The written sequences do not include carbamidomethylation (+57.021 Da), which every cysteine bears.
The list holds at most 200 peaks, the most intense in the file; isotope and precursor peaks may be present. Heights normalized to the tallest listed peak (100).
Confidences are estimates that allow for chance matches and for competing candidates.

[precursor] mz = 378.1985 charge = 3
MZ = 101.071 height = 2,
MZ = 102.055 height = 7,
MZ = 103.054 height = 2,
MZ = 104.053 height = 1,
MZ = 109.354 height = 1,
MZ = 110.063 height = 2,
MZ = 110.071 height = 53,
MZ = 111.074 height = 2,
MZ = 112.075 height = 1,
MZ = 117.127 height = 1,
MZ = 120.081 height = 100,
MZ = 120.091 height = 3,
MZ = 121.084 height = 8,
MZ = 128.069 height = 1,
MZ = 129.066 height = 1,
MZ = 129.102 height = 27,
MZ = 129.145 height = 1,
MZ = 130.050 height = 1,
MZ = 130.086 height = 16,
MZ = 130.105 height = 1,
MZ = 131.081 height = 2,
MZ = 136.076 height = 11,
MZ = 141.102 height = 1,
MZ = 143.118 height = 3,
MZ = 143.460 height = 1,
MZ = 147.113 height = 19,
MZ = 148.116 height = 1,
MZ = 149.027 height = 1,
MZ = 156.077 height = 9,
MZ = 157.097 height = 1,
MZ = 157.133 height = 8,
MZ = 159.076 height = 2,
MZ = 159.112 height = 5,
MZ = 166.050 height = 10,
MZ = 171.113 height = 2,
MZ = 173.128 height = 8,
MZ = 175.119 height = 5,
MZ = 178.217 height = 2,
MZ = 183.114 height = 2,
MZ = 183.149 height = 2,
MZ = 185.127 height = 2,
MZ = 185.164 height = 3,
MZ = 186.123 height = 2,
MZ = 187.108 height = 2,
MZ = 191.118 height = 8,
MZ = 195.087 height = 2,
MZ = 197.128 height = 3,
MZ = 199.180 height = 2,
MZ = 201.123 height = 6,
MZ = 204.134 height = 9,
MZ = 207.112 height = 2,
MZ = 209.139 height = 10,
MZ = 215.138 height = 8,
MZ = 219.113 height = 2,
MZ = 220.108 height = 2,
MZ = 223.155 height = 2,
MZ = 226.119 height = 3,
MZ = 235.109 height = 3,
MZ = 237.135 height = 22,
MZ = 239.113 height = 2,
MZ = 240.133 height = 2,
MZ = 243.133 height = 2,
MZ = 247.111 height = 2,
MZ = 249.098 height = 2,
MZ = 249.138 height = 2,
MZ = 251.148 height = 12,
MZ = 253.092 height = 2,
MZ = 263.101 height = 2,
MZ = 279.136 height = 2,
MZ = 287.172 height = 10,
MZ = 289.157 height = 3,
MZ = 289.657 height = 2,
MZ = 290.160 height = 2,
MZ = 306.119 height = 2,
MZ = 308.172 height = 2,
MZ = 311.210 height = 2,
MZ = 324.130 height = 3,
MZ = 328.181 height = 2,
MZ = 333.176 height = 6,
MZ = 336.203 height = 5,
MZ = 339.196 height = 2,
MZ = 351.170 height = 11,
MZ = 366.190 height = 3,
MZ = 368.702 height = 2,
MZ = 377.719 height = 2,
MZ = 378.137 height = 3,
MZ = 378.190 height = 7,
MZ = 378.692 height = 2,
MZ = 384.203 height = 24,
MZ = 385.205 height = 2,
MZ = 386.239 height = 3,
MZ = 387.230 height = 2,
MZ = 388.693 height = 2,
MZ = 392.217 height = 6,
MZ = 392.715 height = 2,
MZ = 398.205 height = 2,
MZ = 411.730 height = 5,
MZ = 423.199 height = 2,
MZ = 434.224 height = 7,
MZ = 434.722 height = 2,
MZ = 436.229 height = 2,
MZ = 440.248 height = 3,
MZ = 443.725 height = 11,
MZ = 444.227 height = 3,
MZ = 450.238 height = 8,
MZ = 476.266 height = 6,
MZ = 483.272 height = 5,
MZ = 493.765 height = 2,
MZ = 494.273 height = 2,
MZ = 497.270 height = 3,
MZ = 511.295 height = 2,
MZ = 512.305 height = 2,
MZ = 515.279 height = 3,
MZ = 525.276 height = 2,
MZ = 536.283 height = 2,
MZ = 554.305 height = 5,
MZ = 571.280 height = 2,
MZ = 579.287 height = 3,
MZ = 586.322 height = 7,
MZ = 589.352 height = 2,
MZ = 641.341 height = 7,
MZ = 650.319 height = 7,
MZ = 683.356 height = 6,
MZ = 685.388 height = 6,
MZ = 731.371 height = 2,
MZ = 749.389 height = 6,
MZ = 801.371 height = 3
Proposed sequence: FVHVAEVM(+15.99)GK (99%)
Elemental formula: C51H81N13O14S | Precursor mass error: -0.9 ppm | Share of listed intensity explained: 62% | Bonds covered: 8 of 9 | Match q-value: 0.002 | Specificity: one end was not made by the enzyme | Order taken from the database: F1-V2
Annotation:
102.055 immonium E
104.053 immonium M
110.071 immonium H
111.074 immonium H isotope
120.081 immonium F
121.084 immonium F isotope
129.102 y1-H2O
130.086 y1-NH3
143.118 int(VA-CO)
147.113 y1
148.116 y1 isotope
171.113 int(VA)
186.123 y2-H2O
187.108 y2-NH3
204.134 y2
209.139 int(VH-CO)
219.113 int(VM(+15.99)-CO)
237.135 int(VH)
247.111 int(VM(+15.99))
287.172 y3-CH4SO
308.172 int(HVA)
333.176 b6-H2O++
336.203 int(VHV)
351.170 y3
366.190 b3-H2O
384.203 b3
385.205 b3 isotope
386.239 y4-CH4SO
411.730 y8-CH4SO++
443.725 y8++
444.227 y8++ isotope
450.238 y4
483.272 b4
515.279 y5-CH4SO
554.305 b5
579.287 y5
586.322 y6-CH4SO
650.319 y6
683.356 b6
685.388 y7-CH4SO
731.371 y7-H2O
749.389 y7

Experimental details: Precursors were fragmented using HCD; instrument: Orbitrap Fusion ETD. The peptides are synthetic standards.